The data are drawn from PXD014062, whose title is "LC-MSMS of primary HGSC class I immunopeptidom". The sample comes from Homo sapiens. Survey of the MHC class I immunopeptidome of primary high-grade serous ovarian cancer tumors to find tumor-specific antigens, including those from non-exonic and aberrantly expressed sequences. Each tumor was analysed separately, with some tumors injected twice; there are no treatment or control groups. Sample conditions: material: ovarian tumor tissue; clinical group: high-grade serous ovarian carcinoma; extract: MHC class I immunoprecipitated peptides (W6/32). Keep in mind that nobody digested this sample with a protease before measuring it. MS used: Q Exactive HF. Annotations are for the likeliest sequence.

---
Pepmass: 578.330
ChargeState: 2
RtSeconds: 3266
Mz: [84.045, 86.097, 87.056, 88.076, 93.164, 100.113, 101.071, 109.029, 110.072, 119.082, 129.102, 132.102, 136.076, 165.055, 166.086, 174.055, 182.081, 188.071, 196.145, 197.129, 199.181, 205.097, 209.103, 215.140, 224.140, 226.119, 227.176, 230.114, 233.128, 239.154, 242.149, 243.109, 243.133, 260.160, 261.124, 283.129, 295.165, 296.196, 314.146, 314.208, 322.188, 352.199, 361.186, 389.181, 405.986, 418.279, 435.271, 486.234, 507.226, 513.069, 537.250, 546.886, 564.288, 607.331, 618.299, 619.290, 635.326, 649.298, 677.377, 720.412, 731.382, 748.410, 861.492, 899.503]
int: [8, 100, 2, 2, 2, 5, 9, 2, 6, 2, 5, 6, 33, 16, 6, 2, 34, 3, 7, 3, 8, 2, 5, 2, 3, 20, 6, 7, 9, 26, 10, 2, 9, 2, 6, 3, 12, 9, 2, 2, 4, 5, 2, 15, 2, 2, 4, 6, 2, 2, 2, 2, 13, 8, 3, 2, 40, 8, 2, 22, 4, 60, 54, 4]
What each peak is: 182.081 y1 +Y | 295.165 y2 +L | 243.109 b3 +AGN | 314.146 b4 +A | 564.288 b6 +IH | 635.326 b7 +A | 748.410 b8 +I | 861.492 b9 +L | 618.299 b7-NH3 | 731.382 b8-NH3 | 101.071 a2 | 607.331 a7 | 720.412 a8 | 199.181 int IL-CO | 209.103 int HA | 227.176 int IL | 322.188 int AIH | 435.271 int IHAI | 86.097 immonium L/I | 87.056 immonium N | 110.072 immonium H | 136.076 immonium Y
Possible sequences:
1) AGNAIHAILLY (very high)
Calculated monoisotopic mass: 1154.6448 Da
Matched intensity: 65%
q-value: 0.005
From protein: Carnitine O-palmitoyltransferase 1, liver isoform (CPT1A, P50416)
Protein positions: 272-282
Protein's organism: Homo sapiens
Measured neutral mass: 1154.645 Da